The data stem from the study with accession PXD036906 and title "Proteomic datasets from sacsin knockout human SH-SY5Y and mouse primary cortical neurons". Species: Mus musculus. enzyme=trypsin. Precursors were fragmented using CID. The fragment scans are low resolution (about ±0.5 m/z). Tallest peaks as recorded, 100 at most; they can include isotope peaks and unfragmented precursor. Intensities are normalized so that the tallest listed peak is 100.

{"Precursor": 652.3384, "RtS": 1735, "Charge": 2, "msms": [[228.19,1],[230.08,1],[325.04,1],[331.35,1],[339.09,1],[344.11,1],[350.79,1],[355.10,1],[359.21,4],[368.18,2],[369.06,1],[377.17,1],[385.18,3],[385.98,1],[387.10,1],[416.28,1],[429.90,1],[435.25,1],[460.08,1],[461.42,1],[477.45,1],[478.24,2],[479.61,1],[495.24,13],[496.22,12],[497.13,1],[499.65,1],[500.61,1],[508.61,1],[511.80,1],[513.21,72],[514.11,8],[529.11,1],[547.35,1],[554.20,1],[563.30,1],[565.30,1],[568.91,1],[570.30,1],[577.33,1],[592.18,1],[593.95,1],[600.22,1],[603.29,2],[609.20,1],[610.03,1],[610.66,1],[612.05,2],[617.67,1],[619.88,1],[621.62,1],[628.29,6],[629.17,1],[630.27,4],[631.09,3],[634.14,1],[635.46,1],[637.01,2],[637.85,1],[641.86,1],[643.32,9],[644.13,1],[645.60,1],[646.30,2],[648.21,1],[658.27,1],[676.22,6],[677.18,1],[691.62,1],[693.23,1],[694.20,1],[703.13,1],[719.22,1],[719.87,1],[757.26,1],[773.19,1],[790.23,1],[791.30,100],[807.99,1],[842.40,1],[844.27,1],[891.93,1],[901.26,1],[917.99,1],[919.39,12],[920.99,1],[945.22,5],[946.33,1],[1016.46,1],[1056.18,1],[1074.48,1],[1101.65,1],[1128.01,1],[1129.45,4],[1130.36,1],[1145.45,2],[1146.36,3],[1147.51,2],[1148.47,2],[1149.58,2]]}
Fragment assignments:
791.30: b5
513.21: y4
495.24: y4-H2O
919.39: b6
643.32: precursor-H2O++
514.11: y4 isotope
628.29: y5
676.22: b4
359.21: b1
1129.45: b8
385.18: y3
1130.36: b8 isotope
677.18: b4 isotope
385.98: y3 isotope
629.17: y5 isotope
Rank 1: (+229.16)-ETSEDQPIR
How sure: high
Intensity explained: 74%
Protein: Nuclear autoantigenic sperm protein (Nasp, Q99MD9)
Protein positions: 272-280
Organism: Mus musculus
Precursor neutral mass: 1302.662 Da
Order not shown by the fragments: T2-E4, P7-I8